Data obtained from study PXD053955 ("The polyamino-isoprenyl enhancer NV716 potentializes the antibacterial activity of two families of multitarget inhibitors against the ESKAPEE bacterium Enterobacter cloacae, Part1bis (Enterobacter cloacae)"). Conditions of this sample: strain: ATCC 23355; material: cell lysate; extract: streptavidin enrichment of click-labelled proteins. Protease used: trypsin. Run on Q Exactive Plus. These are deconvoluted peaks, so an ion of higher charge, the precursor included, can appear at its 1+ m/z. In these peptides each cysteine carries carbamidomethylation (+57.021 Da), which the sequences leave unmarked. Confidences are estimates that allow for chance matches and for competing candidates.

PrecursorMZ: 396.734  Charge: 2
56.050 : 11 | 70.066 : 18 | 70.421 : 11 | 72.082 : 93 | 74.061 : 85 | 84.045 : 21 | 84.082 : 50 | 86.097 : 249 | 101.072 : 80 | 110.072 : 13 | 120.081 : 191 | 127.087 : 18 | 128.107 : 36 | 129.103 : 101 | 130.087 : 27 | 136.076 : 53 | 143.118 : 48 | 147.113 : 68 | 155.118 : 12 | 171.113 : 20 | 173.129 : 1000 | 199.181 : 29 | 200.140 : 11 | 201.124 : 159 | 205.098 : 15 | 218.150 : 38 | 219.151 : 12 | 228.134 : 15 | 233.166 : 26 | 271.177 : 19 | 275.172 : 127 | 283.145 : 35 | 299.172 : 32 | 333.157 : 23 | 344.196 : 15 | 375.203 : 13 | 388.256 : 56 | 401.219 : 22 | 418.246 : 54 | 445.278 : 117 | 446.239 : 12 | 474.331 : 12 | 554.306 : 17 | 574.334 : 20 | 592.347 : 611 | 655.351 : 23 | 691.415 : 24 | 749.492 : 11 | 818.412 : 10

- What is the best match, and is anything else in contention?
  TVFGLGAK (confident)

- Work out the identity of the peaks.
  {"147.113": "y1+ +K", "218.150": "y2+ +A", "275.172": "y3+ +G", "388.256": "y4+ +L", "445.278": "y5+ +G", "592.347": "y6+ +F", "691.415": "y7+ +V", "201.124": "b2+ +TV", "129.103": "y1-H2O+", "130.087": "y1-NH3+", "200.140": "y2-H2O+", "74.061": "a1+", "173.129": "a2+", "143.118": "int(GL-CO)", "171.113": "int(GL)", "205.098": "int(FG)", "228.134": "int(GLG)", "299.172": "int(GLGA)", "375.203": "int(FGLG)", "72.082": "Imm-V", "84.082": "Imm-K-NH3", "86.097": "Imm-L/I", "120.081": "Imm-F", "219.151": "y2+ M+1"}

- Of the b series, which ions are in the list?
  b2.

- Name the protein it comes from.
  DEAD/DEAH box helicase family protein (HWQ14_10605, A0A7H8UE78), residues 141 to 148.